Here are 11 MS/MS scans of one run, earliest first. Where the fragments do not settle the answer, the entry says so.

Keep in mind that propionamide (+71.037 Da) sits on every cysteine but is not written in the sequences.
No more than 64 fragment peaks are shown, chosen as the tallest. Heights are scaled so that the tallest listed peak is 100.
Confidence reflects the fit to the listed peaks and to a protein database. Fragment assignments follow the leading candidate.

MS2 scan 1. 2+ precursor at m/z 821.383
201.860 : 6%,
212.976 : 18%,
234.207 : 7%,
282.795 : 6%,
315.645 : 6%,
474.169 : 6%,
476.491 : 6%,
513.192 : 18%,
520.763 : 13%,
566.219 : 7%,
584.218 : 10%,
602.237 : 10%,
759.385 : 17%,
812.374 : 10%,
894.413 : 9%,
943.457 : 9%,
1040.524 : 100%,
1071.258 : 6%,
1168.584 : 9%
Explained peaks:
  759.385 y6
  943.457 y8
  1040.524 y9
  520.763 y9++
  1168.584 y11
  602.237 b7
  513.192 b6-H2O
  584.218 b7-H2O
  812.374 parent-H2O++
Leading candidate: EAGSEGAPP(+15.99)APEEEKK
Certainty: very low, 30%
Close rivals: EAGSEGAP(+15.99)PAPEEEKK [very low, 5%]; another sequence or form [moderate, 65%]
The doubt is over which residue is modified.

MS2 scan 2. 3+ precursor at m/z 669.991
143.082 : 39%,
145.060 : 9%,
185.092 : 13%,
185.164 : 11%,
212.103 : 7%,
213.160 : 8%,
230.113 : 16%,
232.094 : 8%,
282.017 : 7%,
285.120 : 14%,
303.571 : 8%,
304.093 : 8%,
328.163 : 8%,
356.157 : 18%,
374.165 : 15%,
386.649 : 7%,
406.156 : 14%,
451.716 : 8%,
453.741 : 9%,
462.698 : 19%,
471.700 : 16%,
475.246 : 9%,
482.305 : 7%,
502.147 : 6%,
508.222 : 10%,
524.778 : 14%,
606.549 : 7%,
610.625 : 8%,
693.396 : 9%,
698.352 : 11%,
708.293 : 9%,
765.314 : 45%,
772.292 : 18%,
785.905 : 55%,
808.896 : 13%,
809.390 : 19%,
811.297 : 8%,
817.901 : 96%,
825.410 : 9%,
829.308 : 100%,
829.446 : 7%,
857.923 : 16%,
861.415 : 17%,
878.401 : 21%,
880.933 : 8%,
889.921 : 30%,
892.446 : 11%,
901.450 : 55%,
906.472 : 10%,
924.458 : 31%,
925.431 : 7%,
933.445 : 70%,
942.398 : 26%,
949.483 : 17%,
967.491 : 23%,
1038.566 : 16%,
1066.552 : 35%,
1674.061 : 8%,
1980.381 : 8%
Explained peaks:
  508.222 y4
  772.292 y6
  386.649 y6++
  829.308 y7
  942.398 y8
  471.700 y8++
  817.901 y15++
  861.415 y16++
  889.921 y17++
  933.445 y18++
  143.082 b2
  230.113 b3
  374.165 b5
  698.352 b8
  967.491 b11
  1066.552 b12
  708.293 y6-CH4SO
  765.314 y7-CH4SO
  811.297 y7-H2O
  406.156 y7-H2O++
  878.401 y8-CH4SO
  462.698 y8-H2O++
  785.905 y15-CH4SO++
  808.896 y15-H2O++
  809.390 y15-NH3++
  857.923 y17-CH4SO++
  880.933 y17-H2O++
  212.103 b3-H2O
  356.157 b5-H2O
  949.483 b11-H2O
  475.246 b11-H2O++
  524.778 b12-H2O++
  1038.566 a12
  145.060 internal-SG
  185.092 internal-SP
  185.164 internal-VL-CO
  213.160 internal-VL
Leading candidate: AASGSPARPATVLGTM(+31.99)EM(+15.99)GR
Certainty: high, 90%
Close rivals: -
Modifications: dioxidation on M16 and oxidation on M18 | Chemical formula: C80H138N26O30S2 | Intensity explained: 78% | Source protein: Aldo-keto reductase family 7 member A2 (AKR7A2, A0AAA9S338)

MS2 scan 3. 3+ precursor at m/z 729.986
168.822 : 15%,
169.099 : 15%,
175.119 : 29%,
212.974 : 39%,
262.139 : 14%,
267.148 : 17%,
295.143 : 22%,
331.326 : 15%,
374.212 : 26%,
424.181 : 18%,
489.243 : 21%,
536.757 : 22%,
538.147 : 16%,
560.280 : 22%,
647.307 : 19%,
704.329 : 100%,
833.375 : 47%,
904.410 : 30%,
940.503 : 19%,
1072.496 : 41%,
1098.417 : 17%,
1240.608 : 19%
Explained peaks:
  175.119 y1
  374.212 y3
  489.243 y4
  560.280 y5
  647.307 y6
  704.329 y7
  833.375 y8
  904.410 y9
  1072.496 y11
  536.757 y11++
  295.143 b2
  424.181 b3
  267.148 a2
Leading candidate: FFEAAGGCSSSPAAEGSADAQR selected as M+1
Certainty: very high, 99%
Close rivals: -
Modifications: only the fixed ones | Chemical formula: C90H135N27O35S | Intensity explained: 71% | Source protein: MISP family member 3 (MISP3, F1N705)

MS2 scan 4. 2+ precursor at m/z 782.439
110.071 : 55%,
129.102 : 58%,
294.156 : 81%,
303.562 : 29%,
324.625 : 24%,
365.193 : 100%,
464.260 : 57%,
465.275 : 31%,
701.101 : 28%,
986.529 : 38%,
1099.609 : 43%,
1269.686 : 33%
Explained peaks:
  986.529 y10
  1099.609 y11
  294.156 b3
  365.193 b4
  464.260 b5
  129.102 a2
  110.071 imm. H
Leading candidate: VGHAVLAINGVDVNGK selected as M+1
Certainty: high, 90%
Close rivals: -
Modifications: none | Chemical formula: C68H115N21O21 | Intensity explained: 75% | Source protein: Trafficking protein particle complex subunit 4 (TRAPPC4, Q2TBL9)

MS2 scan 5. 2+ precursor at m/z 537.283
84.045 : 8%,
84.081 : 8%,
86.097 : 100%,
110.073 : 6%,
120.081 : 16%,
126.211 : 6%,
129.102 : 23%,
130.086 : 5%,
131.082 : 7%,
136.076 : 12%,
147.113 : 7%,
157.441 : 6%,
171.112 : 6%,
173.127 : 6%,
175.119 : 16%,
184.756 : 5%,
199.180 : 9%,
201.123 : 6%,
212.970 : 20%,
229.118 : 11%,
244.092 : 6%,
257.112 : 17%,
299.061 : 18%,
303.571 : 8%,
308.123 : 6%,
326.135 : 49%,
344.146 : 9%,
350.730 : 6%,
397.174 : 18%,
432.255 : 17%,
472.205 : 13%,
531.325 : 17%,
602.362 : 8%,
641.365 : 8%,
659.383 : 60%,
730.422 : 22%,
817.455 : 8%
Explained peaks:
  175.119 y1
  432.255 y4
  531.325 y5
  602.362 y6
  659.383 y7
  730.422 y8
  817.455 y9
  257.112 b2
  344.146 b3
  472.205 b5
  641.365 y7-H2O
  326.135 b3-H2O
  397.174 b4-H2O
  229.118 a2
  171.112 internal-AV
  173.127 internal-LS-CO
  201.123 internal-LS
  86.097 imm. L/I
Leading candidate: (+27.99)-DLSAGAVSAVR
Certainty: high, 90%
Close rivals: -
Modifications: formylation on the N-terminus | Chemical formula: C44H76N14O17 | Intensity explained: 68% | Source protein: Isoaspartyl peptidase/L-asparaginase (ASRGL1, Q32LE5)

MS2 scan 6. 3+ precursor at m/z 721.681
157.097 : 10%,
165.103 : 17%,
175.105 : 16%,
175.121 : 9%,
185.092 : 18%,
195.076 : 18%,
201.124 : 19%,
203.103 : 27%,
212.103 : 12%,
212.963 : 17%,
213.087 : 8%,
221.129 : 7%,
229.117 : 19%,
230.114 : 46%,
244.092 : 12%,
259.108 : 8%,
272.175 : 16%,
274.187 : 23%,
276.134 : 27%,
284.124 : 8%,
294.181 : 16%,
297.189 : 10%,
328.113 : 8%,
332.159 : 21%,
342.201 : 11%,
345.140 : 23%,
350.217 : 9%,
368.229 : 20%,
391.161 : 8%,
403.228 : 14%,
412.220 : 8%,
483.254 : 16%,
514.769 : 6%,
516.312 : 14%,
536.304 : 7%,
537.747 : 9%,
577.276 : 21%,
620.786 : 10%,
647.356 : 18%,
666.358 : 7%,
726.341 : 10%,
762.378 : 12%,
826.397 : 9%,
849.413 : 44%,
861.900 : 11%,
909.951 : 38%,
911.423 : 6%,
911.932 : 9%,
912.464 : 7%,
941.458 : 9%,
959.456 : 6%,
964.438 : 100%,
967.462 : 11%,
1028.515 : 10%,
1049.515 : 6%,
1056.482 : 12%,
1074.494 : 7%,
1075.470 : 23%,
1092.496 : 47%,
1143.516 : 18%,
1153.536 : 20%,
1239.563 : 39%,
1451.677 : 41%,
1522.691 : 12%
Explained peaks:
  294.181 y2
  536.304 y4
  941.458 y7
  1056.482 y8
  1153.536 y9
  577.276 y9++
  620.786 y10++
  1451.677 y12
  726.341 y12++
  1522.691 y13
  909.951 y16++
  967.462 y17++
  230.114 b2
  345.140 b3
  212.103 b2-H2O
  213.087 b2-NH3
  328.113 b3-NH3
  861.900 b16-H2O++
  284.124 internal-DPA
  297.189 internal-PAK
  368.229 internal-PAKA
  412.220 internal-DPAK
Leading candidate: TQDPAKAPNSPDM(+31.99)LEIEFK
Certainty: high, 85%
Close rivals: another sequence or form [very low, 15%]
Modifications: dioxidation on M13 | Chemical formula: C93H147N23O34S | Intensity explained: 33% | Source protein: Argininosuccinate synthase (ASS1, P14568)

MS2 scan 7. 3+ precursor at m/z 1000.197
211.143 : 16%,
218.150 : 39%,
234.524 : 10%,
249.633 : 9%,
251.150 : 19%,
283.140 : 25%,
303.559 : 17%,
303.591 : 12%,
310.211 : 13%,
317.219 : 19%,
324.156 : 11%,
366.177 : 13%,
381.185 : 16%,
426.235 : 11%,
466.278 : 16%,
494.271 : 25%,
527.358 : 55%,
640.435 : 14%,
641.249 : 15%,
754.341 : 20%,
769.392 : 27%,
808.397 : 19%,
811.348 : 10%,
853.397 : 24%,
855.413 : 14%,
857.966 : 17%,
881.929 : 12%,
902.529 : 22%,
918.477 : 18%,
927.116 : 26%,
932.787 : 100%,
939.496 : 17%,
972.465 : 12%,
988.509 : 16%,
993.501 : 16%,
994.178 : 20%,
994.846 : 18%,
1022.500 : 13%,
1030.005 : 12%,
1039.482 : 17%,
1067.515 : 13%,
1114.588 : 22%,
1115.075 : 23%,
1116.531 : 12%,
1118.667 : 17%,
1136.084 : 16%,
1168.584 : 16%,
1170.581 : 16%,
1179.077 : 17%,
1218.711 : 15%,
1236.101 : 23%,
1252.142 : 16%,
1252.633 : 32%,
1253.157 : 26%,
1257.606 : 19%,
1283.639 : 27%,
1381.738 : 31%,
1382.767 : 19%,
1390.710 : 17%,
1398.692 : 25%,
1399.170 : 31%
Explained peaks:
  218.150 y2
  317.219 y3
  527.358 y5
  640.435 y6
  902.529 y8
  1218.711 y11
  1114.588 y20++
  1252.142 y22++
  918.477 y24+++
  381.185 b3
  494.271 b4
  769.392 b6
  939.496 b8
  1283.639 b11
  808.397 b14++
  1179.077 b20++
  1039.482 b18-NH3++
  466.278 a4
  993.501 parent-H2O+++
  310.211 internal-PLV
  366.177 internal-DHI
  1252.633 y22++ 13C
Leading candidate: KDHIFQGLTQDQGFYTSKDFLPLVAK selected as M+2
Certainty: high, 90%
Close rivals: -
Modifications: none | Chemical formula: C139H210N34O40 | Intensity explained: 38% | Source protein: Dihydropyrimidine dehydrogenase [NADP(+)] (DPYD, Q28007)

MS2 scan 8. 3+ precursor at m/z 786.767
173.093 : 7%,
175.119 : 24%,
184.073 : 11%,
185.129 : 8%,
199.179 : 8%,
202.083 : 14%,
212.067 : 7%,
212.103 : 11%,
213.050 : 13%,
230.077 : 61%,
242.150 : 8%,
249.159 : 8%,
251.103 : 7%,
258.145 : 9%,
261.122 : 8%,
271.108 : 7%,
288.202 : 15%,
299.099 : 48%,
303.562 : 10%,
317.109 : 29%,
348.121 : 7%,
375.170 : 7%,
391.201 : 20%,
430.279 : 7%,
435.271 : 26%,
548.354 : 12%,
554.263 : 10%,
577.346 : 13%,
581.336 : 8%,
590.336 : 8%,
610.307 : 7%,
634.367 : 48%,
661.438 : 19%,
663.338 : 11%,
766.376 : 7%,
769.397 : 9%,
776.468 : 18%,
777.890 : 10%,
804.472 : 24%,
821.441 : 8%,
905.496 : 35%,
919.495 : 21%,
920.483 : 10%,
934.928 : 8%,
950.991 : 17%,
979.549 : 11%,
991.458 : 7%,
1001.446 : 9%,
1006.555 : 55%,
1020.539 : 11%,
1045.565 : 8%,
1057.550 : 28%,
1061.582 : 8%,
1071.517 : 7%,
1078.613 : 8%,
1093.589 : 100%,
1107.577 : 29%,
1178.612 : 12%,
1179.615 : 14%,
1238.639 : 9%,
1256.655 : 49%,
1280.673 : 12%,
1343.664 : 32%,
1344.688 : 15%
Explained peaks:
  175.119 y1
  430.279 y4
  577.346 y5
  634.367 y6
  804.472 y8
  919.495 y9
  1020.539 y10
  1107.577 y11
  1178.612 y12
  212.103 b2
  979.549 b9
  1078.613 b10
  590.336 b11++
  1061.582 b10-NH3
  581.336 b11-H2O++
  1179.615 y12 13C
Leading candidate: NPLENKVALVTASTDGIGFAIAR selected as M+1
Certainty: very high, 99%
Close rivals: -
Modifications: none | Chemical formula: C104H173N29O33 | Intensity explained: 23% | Source protein: Dehydrogenase/reductase 4 (DHRS4, A0AAA9S8L4)

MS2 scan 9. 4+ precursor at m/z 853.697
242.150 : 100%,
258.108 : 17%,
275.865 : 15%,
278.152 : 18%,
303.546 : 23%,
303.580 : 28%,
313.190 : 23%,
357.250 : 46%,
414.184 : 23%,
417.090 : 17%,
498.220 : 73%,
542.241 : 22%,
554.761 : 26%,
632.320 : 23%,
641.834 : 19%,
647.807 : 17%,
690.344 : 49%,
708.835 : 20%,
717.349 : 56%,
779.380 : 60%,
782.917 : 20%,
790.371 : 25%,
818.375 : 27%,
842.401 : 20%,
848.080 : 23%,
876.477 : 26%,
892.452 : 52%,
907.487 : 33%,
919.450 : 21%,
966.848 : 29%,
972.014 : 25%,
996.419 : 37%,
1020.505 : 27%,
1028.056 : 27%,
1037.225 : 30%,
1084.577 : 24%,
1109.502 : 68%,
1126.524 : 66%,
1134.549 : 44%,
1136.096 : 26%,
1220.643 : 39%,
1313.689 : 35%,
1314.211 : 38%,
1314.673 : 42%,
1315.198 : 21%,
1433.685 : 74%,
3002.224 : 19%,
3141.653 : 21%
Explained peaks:
  357.250 y3
  907.487 y15++
  1028.056 y17++
  1220.643 y21++
  1313.689 y23++
  242.150 b2
  313.190 b3
  842.401 b9
  258.108 internal-AGE
Leading candidate: LQASAGEQGEGNTILQHISTLETIYQRDPLK selected as M+1
Certainty: high, 90%
Close rivals: -
Modifications: none | Chemical formula: C147H240N42O51 | Intensity explained: 21% | Source protein: Signal transducer and activator of transcription (STAT6, F1MGJ4)

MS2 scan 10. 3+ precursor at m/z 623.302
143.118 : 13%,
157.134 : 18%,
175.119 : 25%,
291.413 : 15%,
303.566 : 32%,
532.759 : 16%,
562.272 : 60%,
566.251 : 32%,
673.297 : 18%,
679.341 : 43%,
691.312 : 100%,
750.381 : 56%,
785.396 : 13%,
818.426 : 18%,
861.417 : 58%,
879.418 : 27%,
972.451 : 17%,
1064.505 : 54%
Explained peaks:
  175.119 y1
  562.272 y4
  691.312 y5
  861.417 y7
  566.251 b5
  679.341 b6
  750.381 b7
  879.418 b8
  1064.505 b10
  532.759 b10++
  673.297 y5-H2O
  972.451 y8-NH3
Leading candidate: (+27.99)-ESLAHLAEQGLENSWR
Certainty: moderate, 75%
Close rivals: ES(+27.99)LAHLAEQGLENSWR [very low, 5%]; another sequence or form [very low, 20%]
The doubt is over which residue is modified.

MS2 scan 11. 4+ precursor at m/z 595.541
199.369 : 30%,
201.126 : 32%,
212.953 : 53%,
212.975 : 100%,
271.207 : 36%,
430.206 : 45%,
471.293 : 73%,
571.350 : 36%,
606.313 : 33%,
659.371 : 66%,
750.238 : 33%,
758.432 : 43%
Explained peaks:
  471.293 y4
  659.371 y6
  758.432 y7
Leading candidate: AGMSM(+15.99)EQAQELLEWVSTPQVK selected as M+1
Certainty: very low, 30%
Close rivals: AGM(+15.99)SMEQAQELLEWVSTPQVK selected as M+1 [very low, 25%]; AGMSMEQAQELLEW(+15.99)VSTPQVK selected as M+1 [very low, 5%]; another sequence or form [low, 40%]
The doubt is over which residue is modified.

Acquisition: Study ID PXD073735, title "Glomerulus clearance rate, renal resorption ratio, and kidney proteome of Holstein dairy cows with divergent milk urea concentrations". The sample analysed here came from Bos taurus. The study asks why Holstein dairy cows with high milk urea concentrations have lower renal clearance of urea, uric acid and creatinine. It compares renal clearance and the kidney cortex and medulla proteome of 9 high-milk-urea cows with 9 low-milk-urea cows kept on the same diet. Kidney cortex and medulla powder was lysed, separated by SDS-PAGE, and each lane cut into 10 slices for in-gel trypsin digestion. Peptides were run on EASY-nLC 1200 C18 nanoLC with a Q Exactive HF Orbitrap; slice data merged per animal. Sample details: strain: German Holstein; material: kidney cortex and medulla; medium: total mixed ration, 15% crude protein. The protein sample was treated with trypsin for digestion. The measurements were made on Q Exactive HF.